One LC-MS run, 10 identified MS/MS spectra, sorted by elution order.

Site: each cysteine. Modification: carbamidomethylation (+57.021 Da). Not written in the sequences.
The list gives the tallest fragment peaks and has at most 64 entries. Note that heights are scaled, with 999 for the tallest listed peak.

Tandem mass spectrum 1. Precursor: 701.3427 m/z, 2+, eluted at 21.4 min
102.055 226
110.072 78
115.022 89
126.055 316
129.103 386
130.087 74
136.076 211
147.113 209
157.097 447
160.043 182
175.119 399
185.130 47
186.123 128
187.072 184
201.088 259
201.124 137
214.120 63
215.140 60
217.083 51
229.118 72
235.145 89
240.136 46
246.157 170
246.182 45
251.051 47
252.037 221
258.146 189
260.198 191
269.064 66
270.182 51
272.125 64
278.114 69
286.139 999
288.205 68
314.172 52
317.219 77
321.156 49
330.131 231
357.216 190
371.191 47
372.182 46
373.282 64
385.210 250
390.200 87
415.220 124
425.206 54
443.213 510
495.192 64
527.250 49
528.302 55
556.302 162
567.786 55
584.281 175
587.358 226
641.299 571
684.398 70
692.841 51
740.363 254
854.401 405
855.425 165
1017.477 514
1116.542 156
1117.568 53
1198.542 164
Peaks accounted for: y(1) +K (147.113), y(3) +NE (390.200), y(4) +H (527.250), y(5) +G (584.281), y(6) +G (641.299), y(6)^2 (321.156), y(7) +V (740.363), y(8) +N (854.401), y(9) +Y (1017.477), y(10) +V (1116.542), b(2) +VG (157.097), b(3) +E (286.139), b(4) +V (385.210), y(1)-NH3 (130.087), y(3)-H2O (372.182), a(2) (129.103), a(3) (258.146), prec-NH3^2 (692.841), internal-NV-CO (186.123), internal-GE (187.072), internal-EV-CO (201.124), internal-NV (214.120), internal-EV (229.118), internal-YN (278.114), immonium E (102.055), immonium H (110.072), immonium Y (136.076)
Assignment: VGEVYNVGGHNEK [99%]
Modifications: none
Monoisotopic mass: 1400.6684 Da

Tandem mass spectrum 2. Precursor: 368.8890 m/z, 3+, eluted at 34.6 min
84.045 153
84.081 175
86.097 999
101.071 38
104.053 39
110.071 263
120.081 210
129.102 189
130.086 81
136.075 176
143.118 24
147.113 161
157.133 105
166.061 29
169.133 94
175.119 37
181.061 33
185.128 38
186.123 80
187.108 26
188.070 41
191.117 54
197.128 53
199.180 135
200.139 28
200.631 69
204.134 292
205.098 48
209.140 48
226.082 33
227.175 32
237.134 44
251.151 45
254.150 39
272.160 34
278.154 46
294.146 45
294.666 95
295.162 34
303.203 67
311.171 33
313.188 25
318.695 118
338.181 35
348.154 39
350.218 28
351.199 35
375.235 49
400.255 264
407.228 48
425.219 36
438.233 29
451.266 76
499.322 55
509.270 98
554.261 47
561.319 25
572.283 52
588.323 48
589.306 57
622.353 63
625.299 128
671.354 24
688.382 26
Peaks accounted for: y(1) +K (147.113), y(2) +G (204.134), y(3) +V (303.203), y(4) +P (400.255), y(4)^2 (200.631), y(5) +V (499.322), y(6)^2 +H (318.695), y(7)^2 +I (375.235), b(8)^2 (451.266), y(1)-H2O (129.102), y(1)-NH3 (130.086), y(2)-H2O (186.123), y(2)-NH3 (187.108), b(2)-NH3 (226.082), b(3)-H2O (338.181), b(5)-H2O (588.323), b(5)-NH3 (589.306), b(5)-H2O^2 (294.666), b(6)-NH3 (688.382), a(1) (101.071), internal-VP-CO (169.133), internal-VP (197.128), internal-II-CO (199.180), internal-HV-CO (209.140), internal-II (227.175), internal-HV (237.134), internal-IH (251.151), internal-PVG (254.150), internal-IHV (350.218), immonium Q-NH3 (84.045), immonium K-NH3 (84.081), immonium L/I (86.097), immonium H (110.071)
Assignment: QNIIHVPVGK [99%]
Modifications: none
Monoisotopic mass: 1103.6451 Da

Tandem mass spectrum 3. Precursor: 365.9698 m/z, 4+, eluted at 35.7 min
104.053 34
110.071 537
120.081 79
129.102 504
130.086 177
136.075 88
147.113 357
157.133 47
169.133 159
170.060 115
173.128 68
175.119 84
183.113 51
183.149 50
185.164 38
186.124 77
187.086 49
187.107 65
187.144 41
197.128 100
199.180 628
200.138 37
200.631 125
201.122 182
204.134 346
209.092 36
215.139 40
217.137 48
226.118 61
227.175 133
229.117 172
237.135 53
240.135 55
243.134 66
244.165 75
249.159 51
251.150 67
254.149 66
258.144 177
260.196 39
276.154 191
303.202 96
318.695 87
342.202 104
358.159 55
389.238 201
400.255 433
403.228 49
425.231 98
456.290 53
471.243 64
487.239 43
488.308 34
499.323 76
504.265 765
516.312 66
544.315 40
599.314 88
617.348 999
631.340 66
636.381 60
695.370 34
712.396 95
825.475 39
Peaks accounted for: y(1) +K (147.113), y(2) +G (204.134), y(3) +V (303.202), y(4) +P (400.255), y(4)^2 (200.631), y(5) +V (499.323), y(6) +H (636.381), y(6)^2 (318.695), b(2) +LD (229.117), b(5) +KQN (599.314), b(6) +I (712.396), b(7) +I (825.475), y(1)-H2O (129.102), y(1)-NH3 (130.086), y(2)-H2O (186.124), y(2)-NH3 (187.107), y(10)-NH3^2 (544.315), b(6)-NH3 (695.370), a(2) (201.122), internal-PVG (254.149), immonium H (110.071)
Assignment: LDKQNIIHVPVGK [99%]
Modifications: none
Monoisotopic mass: 1459.8511 Da

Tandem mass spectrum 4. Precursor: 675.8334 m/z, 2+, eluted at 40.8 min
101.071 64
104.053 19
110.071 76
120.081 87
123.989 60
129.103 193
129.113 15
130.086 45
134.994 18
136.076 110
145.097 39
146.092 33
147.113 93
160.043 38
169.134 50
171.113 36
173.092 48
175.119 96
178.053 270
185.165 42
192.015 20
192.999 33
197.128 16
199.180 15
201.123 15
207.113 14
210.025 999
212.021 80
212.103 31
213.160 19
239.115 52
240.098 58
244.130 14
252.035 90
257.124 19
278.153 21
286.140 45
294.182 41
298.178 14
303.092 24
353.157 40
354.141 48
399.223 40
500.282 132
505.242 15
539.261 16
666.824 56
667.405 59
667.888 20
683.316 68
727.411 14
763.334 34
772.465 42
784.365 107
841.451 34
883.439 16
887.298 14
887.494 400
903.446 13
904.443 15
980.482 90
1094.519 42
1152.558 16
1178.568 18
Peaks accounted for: y(1) +R (175.119), y(4) +PLD (500.282), y(6) +NI (727.411), y(7) +N (841.451), y(10) +SSY (1178.568), b(2) +TA (173.092), a(2) (145.097), prec-H2O^2 (666.824), immonium R (129.113), immonium Y (136.076)
Assignment: TASSYNNIPLDR [90%]
Modifications: none
Monoisotopic mass: 1349.6575 Da

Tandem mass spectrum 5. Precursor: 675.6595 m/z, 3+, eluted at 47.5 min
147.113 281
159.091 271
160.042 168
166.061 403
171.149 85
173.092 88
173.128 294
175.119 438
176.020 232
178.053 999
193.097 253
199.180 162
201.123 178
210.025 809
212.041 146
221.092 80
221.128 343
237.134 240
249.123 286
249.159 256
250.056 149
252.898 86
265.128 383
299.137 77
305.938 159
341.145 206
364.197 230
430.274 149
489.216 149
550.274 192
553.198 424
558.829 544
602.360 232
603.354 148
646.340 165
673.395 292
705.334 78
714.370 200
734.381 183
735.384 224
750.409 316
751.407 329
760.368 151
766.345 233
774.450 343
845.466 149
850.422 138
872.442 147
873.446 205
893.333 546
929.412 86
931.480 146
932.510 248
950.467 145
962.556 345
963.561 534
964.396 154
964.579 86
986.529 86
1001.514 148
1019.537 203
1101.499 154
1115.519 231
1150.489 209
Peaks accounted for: y(1) +R (175.119), y(4) +AIA (430.274), y(6) +TA (602.360), y(7) +A (673.395), y(8) +T (774.450), y(10) +SA (932.510), y(11) +S (1019.537), b(5) (553.198), b(9) (893.333)
Assignment: HDDNAPAGDLSSATATAAIAR [90%]
Modifications: none
Monoisotopic mass: 2023.9559 Da

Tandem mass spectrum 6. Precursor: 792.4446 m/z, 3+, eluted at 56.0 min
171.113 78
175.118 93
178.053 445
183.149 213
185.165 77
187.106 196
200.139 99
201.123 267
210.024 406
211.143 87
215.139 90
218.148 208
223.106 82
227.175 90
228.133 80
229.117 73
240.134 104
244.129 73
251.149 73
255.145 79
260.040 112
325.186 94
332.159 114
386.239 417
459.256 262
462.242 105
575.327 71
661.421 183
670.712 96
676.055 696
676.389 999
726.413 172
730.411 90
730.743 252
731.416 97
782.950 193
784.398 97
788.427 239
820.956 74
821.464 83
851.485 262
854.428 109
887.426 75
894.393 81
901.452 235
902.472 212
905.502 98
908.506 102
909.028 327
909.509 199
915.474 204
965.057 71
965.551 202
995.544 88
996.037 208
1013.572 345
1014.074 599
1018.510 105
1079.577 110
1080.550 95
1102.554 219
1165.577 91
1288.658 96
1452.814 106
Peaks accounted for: y(2) +AK (218.148), y(4) +PA (386.239), y(14)^2 (726.413), y(15)^2 +I (782.950), y(16)^2 +H (851.485), y(17)^2 +N (908.506), y(18)^2 +I (965.057), y(19)^2 +P (1013.572), y(19)^3 (676.055), b(2) +VS (187.106), b(18)^2 (995.544), b(20)^2 +PA (1079.577), y(2)-H2O (200.139), y(2)-NH3 (201.123), b(3)-H2O (332.159), internal-APA (240.134), internal-PIN (325.186), internal-PINH (462.242), internal-PINHI (575.327), y(19)^3 M+1 (676.389), b(18)^2 M+1 (996.037), y(19)^2 M+1 (1014.074)
Assignment: VSYPINHIQNIVRPISSAPAAK [90%]
Modifications: none
Monoisotopic mass: 2374.3121 Da

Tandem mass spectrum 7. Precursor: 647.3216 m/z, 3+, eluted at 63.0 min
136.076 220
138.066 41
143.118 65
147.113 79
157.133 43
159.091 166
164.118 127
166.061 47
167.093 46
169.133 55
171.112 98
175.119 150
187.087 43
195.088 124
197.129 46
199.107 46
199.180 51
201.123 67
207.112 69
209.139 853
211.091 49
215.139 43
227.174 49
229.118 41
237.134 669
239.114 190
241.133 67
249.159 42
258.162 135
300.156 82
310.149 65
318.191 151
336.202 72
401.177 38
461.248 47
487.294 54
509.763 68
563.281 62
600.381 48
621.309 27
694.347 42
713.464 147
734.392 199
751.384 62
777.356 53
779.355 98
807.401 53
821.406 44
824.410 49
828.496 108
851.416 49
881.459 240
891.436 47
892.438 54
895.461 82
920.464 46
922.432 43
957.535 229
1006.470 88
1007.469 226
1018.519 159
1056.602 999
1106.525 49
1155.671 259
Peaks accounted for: y(1) +R (175.119), y(7) (734.392), y(8) +F (881.459), y(9) +H (1018.519), y(9)^2 (509.763), y(13)^2 (751.384), y(15)^2 +AE (851.416), b(2) +TH (239.114), b(3) +A (310.149), b(8) (922.432), y(12)-NH3^2 (694.347), y(14)-NH3^2 (807.401), b(4)-H2O^2 (211.091), immonium W (159.091)
Assignment: THAEPTWVHFGAGNIFR [90%]
Modifications: none
Monoisotopic mass: 1938.9489 Da

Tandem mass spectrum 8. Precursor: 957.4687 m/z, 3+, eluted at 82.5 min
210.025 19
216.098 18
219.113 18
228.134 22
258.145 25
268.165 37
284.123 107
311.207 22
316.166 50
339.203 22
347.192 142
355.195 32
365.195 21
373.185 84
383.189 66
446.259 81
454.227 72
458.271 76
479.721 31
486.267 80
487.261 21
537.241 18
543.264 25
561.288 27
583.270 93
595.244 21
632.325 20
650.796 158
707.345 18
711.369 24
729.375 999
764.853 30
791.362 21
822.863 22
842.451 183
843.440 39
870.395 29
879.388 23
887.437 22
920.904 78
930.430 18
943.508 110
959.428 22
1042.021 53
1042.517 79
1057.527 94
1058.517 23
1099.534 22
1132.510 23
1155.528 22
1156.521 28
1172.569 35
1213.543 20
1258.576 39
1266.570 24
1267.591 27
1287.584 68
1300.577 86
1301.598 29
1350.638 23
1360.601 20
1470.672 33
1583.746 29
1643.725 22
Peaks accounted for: y(3) +AEK (347.192), y(4) +V (446.259), y(5) +D (561.288), y(6) +A (632.325), y(7) +P (729.375), y(7)^2 (365.195), y(8) +I (842.451), y(9) +T (943.508), y(11) +DN (1172.569), y(12) +D (1287.584), y(25)^2 (1350.638), b(3) +GLP (268.165), b(4) +A (339.203), b(5) +F (486.267), b(14) (1470.672), y(2)-H2O (258.145), y(7)-H2O (711.369), y(21)-H2O^2 (1155.528), a(4) (311.207), a(5) (458.271), internal-NT (216.098), internal-AF (219.113), internal-VQ (228.134), internal-PAD (284.123), internal-PAF (316.166), internal-PAFG (373.185), internal-PADV (383.189), internal-PADVA (454.227), internal-PADVAE (583.270)
Assignment: GLPAFGIYGHDVQDLDDNTIPADVAEK [99%]
Modifications: none
Monoisotopic mass: 2869.3770 Da

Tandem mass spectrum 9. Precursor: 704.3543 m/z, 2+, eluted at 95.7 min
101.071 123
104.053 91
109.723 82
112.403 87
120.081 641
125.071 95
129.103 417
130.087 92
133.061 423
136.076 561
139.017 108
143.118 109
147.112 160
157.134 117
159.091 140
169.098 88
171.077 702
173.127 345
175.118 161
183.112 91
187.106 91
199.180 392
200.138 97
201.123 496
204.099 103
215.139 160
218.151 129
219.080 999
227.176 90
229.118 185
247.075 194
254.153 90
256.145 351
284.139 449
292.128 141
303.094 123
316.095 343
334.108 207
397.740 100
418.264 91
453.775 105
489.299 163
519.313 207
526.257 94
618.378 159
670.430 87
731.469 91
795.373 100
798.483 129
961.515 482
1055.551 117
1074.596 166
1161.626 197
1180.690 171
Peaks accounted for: y(1) +K (147.112), y(2) +A (218.151), y(4) +SI (418.264), y(5) +T (519.313), y(6) +V (618.378), y(7) +I (731.469), y(9) +DD (961.515), y(10) +L (1074.596), y(11) +S (1161.626), b(2) +DM (247.075), b(3) +S (334.108), y(1)-H2O (129.103), y(1)-NH3 (130.087), y(2)-H2O (200.138), y(2)-NH3 (201.123), b(3)-H2O (316.095), a(2) (219.080), immonium M (104.053)
Assignment: DMSLDDIVTSIAK [99%]
Modifications: none
Monoisotopic mass: 1406.6963 Da

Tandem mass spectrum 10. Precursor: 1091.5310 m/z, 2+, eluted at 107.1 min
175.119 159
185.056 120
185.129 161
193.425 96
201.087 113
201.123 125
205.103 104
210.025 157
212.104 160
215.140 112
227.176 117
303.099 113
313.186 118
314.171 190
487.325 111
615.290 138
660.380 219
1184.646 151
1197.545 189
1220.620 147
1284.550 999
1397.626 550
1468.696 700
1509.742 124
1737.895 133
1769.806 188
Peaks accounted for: y(1) +R (175.119), y(6) (660.380), y(10) (1197.545), y(11) +S (1284.550), y(13) +AI (1468.696), y(16) +SDV (1769.806), b(2) +LA (185.129), b(3) +E (314.171), b(6) +VSD (615.290), internal-AE (201.087), internal-IS (201.123)
Assignment: LAEVSDVAISCFDDMVAALR [90%]
Modifications: only the fixed ones
Monoisotopic mass: 2181.0446 Da

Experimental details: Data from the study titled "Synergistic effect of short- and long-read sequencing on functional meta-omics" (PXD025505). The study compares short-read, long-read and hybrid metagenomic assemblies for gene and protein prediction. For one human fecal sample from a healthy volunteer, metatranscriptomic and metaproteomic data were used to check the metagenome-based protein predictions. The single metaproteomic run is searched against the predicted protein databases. Recorded for this sample: organism: human gut metagenome; material: feces; clinical group: healthy; extract: protein fraction from sequential DNA/RNA/protein extraction, in-gel tryptic digest. Protease for the digest: trypsin. Spectra from Q Exactive HF.